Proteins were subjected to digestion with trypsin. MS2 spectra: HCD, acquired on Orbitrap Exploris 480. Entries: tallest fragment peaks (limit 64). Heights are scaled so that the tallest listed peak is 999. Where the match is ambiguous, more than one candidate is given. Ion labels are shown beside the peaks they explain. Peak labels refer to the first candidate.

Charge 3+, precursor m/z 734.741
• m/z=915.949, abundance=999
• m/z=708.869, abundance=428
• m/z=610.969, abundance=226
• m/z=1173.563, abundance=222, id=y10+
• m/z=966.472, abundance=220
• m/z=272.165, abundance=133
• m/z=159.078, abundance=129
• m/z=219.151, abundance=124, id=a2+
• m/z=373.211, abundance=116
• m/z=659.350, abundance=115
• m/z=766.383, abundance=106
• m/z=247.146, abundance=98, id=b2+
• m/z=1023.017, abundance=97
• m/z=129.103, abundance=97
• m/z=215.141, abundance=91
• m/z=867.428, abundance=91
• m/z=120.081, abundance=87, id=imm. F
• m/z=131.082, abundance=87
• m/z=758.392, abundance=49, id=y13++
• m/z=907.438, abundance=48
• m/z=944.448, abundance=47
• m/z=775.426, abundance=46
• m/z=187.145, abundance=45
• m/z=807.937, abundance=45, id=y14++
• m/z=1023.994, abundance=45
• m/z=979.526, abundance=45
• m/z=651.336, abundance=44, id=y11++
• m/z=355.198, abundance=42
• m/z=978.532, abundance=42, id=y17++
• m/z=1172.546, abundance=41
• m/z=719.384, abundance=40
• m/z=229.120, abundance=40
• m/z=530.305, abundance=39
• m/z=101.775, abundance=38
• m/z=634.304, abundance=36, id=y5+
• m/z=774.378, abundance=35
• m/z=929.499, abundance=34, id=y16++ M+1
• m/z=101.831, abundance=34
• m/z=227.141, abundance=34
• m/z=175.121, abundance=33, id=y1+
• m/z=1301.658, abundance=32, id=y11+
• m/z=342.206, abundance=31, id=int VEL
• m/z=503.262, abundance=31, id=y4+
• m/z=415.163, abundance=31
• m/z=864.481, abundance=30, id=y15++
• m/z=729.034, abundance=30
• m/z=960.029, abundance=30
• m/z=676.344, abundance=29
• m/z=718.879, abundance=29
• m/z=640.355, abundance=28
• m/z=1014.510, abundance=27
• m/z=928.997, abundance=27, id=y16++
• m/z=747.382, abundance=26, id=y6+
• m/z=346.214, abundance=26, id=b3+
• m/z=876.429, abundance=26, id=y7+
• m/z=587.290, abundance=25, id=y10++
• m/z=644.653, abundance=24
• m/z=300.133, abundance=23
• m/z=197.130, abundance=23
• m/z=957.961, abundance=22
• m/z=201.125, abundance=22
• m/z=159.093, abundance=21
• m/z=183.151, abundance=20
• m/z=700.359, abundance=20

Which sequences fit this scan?
FVVELVTLKPAEELMAEQR
P(correct): 99%

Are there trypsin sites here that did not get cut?
No missed sites.